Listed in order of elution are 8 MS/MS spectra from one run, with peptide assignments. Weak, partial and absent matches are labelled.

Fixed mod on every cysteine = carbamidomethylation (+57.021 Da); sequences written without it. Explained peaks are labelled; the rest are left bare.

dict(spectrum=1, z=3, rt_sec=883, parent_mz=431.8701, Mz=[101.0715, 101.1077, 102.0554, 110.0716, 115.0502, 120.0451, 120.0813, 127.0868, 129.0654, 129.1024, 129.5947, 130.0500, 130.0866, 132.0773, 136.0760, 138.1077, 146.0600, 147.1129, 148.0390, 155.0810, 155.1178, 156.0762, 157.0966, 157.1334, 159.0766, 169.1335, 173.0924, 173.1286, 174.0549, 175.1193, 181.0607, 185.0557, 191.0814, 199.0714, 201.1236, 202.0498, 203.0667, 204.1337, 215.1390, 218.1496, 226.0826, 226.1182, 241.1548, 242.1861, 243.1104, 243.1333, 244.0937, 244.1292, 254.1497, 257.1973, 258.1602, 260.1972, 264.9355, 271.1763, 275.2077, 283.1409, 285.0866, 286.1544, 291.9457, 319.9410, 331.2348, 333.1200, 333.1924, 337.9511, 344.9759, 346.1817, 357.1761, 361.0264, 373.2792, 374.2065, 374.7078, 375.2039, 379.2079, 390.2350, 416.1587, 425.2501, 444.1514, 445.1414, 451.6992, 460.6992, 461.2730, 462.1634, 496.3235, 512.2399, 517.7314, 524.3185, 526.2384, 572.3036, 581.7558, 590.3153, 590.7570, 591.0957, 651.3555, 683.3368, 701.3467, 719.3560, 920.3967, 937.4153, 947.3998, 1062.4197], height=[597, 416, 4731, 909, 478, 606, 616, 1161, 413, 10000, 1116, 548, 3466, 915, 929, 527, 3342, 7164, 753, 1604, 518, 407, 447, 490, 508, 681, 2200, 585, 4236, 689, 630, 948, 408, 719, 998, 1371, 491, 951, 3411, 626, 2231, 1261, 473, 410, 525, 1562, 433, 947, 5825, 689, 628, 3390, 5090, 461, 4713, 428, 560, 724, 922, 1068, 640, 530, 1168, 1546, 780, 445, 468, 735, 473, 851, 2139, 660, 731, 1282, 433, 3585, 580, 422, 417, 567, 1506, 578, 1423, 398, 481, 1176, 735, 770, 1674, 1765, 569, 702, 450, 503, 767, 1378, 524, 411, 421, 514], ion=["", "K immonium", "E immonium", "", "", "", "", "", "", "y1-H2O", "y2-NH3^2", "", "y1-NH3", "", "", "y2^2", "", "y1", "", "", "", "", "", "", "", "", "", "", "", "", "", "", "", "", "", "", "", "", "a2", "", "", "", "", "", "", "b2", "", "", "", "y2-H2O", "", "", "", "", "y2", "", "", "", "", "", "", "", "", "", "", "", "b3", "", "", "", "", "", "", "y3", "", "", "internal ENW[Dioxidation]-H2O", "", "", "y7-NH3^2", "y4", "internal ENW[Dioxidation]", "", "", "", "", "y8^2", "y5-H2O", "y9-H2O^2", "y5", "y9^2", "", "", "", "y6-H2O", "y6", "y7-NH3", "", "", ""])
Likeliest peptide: IENW[Dioxidation]EEADKK, 90%

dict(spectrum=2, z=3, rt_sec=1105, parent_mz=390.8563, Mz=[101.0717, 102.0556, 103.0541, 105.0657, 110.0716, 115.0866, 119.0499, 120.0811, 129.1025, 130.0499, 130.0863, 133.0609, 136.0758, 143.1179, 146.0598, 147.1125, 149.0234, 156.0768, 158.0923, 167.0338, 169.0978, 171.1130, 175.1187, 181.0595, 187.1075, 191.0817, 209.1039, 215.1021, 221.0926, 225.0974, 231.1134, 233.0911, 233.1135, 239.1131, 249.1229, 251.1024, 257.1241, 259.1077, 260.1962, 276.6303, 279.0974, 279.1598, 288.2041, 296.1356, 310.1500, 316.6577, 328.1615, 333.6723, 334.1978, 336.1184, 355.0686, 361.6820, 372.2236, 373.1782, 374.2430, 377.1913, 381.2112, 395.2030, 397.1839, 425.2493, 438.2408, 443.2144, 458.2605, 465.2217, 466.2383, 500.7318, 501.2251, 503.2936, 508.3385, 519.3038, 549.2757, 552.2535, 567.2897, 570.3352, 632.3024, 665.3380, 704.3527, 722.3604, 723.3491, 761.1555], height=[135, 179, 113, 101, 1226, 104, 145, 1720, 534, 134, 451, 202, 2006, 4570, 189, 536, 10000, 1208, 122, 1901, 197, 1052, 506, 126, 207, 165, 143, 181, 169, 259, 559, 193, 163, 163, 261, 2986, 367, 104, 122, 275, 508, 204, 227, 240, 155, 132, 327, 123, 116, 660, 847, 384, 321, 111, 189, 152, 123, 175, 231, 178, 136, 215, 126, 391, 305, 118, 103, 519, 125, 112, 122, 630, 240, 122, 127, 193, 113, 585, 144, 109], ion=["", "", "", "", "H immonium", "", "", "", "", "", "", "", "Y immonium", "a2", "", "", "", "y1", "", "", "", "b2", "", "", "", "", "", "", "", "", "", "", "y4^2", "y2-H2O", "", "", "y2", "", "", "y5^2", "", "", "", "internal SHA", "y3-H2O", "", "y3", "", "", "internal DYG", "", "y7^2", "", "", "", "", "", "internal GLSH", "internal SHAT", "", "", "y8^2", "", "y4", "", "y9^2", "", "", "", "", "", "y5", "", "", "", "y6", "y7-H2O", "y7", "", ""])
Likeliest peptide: AVDYGLSHATH, 99%

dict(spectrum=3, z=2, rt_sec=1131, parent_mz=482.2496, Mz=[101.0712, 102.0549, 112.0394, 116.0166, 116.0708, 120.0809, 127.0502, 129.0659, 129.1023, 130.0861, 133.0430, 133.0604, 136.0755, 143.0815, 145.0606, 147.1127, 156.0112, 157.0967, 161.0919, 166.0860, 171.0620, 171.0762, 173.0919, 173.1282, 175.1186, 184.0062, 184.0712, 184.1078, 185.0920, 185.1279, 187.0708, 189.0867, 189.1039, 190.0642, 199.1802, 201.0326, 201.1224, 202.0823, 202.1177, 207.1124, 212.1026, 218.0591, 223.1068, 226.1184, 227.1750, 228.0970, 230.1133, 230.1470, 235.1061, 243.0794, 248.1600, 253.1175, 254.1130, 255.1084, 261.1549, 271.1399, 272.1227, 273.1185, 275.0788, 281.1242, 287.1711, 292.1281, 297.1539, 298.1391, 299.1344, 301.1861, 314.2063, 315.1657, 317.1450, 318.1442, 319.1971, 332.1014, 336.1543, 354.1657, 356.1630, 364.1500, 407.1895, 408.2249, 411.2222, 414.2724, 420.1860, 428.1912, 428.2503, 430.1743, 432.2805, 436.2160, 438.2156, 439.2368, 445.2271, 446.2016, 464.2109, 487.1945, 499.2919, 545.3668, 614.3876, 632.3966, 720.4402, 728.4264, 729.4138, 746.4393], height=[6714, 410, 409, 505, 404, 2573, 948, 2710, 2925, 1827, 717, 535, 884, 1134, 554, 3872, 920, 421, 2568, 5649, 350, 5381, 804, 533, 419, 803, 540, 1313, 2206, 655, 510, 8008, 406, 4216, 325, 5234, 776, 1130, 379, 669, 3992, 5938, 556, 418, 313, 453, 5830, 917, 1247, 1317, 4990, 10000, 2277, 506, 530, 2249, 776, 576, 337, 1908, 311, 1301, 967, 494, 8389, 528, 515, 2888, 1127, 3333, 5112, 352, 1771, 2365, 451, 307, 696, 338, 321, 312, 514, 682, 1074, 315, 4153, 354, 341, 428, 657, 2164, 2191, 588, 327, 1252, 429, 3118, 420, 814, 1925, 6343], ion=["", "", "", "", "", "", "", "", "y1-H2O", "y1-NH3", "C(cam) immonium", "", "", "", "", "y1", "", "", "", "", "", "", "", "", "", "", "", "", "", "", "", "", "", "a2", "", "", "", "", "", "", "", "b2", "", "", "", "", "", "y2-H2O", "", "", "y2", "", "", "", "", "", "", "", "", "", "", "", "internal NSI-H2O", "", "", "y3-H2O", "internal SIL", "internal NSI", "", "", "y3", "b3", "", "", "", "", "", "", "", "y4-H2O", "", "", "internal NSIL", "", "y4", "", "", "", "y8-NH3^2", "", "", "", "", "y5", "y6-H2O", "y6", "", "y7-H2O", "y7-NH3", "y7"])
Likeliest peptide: GCNSILATK, 99%

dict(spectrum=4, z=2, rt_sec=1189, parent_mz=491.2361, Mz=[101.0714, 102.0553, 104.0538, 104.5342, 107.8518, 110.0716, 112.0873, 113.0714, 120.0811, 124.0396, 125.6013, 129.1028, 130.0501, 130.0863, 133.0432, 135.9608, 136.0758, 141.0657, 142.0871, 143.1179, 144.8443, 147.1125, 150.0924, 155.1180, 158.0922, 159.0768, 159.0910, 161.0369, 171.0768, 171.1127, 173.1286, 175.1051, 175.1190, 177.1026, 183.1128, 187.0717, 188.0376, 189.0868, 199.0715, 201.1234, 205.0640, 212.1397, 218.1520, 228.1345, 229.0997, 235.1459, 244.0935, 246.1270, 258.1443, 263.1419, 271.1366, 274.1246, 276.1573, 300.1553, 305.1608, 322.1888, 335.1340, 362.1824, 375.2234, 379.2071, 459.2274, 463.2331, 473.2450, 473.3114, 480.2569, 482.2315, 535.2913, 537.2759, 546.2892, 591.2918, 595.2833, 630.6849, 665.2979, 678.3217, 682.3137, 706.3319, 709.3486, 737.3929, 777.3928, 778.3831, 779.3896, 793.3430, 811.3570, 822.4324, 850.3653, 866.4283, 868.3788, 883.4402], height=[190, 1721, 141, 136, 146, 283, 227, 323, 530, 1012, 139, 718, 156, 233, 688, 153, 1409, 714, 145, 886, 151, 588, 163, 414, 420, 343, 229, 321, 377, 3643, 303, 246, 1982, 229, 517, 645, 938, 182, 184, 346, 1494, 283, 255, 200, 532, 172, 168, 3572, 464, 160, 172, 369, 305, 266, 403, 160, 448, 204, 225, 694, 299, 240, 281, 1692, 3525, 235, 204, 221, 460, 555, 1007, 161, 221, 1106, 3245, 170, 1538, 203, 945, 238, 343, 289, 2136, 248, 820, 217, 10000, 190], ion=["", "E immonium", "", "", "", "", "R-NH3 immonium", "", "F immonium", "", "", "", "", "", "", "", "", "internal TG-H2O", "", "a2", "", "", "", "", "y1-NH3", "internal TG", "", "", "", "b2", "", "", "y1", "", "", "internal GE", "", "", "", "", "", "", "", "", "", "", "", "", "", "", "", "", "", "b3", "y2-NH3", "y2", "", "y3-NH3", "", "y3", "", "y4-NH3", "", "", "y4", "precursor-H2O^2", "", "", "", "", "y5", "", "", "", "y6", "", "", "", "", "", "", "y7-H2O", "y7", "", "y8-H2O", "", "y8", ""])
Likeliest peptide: IGESDTGFR, 99%

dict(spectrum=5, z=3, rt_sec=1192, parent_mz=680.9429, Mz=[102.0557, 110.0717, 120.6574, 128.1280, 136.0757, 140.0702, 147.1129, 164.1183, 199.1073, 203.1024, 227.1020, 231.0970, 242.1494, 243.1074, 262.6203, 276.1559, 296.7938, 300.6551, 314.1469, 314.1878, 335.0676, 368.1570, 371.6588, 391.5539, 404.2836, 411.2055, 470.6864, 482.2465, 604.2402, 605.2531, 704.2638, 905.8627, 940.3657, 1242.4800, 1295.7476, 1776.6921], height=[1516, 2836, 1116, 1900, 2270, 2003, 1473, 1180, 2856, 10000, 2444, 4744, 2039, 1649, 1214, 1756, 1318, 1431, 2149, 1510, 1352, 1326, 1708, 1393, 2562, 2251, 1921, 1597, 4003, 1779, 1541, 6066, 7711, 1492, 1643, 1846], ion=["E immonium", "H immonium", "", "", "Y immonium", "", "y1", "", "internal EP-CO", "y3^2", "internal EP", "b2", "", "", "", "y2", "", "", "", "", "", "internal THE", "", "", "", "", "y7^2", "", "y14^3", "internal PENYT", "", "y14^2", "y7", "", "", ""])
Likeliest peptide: TEPENYTHEPCYDEEK, 90%

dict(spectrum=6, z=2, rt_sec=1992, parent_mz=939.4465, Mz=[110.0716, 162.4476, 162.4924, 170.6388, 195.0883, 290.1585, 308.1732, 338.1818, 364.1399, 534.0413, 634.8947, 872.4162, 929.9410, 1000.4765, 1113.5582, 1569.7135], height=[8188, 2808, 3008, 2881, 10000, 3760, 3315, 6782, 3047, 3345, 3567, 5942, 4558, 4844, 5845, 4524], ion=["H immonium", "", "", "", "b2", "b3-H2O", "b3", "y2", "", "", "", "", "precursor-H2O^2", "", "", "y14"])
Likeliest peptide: HGITMLNTPGTVDSDYR isolated at M+1, 55%

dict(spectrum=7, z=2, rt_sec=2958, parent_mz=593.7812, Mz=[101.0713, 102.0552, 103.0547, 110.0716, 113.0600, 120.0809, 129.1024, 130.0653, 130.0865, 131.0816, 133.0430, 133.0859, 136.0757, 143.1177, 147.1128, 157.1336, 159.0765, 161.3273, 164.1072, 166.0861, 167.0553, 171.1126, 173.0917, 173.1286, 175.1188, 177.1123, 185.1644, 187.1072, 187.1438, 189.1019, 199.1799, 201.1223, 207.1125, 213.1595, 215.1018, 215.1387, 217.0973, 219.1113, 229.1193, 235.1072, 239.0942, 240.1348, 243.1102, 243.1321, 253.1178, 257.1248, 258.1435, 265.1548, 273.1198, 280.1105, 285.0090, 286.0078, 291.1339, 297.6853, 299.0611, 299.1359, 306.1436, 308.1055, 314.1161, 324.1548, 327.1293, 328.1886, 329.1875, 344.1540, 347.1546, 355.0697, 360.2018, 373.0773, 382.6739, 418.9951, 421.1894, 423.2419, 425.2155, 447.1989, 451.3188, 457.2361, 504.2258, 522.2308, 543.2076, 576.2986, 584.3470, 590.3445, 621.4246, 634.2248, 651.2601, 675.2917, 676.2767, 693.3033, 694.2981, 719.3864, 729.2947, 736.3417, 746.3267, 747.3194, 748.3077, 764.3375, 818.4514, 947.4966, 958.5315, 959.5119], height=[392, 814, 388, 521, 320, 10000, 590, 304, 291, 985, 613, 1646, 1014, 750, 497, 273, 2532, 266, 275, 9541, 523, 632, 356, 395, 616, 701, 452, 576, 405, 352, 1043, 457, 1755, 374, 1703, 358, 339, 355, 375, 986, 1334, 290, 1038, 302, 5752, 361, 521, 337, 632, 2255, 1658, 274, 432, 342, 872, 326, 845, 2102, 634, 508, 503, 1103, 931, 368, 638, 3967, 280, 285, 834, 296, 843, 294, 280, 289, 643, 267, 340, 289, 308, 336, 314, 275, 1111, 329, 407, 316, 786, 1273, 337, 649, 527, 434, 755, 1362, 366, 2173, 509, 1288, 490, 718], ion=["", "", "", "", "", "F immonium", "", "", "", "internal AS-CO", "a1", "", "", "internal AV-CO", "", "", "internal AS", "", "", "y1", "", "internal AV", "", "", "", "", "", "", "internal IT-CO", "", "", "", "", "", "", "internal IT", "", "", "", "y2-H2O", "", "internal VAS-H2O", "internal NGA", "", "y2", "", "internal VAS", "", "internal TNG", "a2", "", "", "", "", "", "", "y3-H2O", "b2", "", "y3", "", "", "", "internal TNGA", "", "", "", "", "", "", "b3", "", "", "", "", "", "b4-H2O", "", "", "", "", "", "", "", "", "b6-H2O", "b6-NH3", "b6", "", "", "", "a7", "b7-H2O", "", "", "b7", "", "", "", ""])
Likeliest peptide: CFITNGAVASF, 99%

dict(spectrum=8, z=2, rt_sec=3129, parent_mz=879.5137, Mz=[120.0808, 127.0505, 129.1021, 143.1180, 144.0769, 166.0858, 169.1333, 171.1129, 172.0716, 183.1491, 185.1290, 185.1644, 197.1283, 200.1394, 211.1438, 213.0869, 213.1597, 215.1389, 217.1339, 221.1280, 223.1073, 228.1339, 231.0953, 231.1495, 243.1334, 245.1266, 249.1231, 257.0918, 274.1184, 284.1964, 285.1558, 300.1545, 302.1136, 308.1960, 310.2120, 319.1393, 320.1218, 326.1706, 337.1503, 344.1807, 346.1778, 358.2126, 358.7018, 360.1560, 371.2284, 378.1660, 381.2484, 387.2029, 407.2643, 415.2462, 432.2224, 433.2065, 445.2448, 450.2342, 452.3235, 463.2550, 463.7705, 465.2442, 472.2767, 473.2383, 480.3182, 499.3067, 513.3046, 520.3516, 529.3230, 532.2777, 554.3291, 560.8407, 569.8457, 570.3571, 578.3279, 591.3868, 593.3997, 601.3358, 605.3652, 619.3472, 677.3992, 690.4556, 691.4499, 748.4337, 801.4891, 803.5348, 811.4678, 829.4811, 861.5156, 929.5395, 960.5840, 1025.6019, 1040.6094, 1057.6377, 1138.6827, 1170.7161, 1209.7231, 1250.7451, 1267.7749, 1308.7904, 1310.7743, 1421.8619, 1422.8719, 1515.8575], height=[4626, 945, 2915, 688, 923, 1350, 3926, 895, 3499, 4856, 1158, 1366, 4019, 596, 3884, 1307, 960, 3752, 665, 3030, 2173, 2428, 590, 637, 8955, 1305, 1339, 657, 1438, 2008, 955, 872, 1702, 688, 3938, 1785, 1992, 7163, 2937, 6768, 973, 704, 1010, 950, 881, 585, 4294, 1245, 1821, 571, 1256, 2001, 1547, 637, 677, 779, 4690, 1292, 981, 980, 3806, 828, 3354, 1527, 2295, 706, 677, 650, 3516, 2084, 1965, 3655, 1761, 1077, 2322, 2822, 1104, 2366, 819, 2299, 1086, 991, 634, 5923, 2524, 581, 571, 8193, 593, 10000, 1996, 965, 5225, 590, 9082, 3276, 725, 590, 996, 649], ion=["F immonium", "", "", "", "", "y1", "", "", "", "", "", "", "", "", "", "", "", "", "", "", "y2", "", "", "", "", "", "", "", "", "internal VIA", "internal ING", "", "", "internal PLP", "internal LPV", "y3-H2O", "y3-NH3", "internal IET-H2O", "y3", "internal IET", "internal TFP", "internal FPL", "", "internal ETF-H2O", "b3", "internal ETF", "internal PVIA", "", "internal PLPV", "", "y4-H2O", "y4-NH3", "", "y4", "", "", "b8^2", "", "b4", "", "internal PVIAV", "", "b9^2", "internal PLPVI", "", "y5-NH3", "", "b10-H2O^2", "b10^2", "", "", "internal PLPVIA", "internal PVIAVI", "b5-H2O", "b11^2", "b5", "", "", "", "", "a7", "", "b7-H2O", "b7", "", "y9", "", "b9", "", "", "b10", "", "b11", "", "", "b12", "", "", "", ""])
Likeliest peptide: KIETFPLPVIAVINGF, 99%

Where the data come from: Enzyme: trypsin. The instrument was Q Exactive HF, and the fragmentation method was HCD.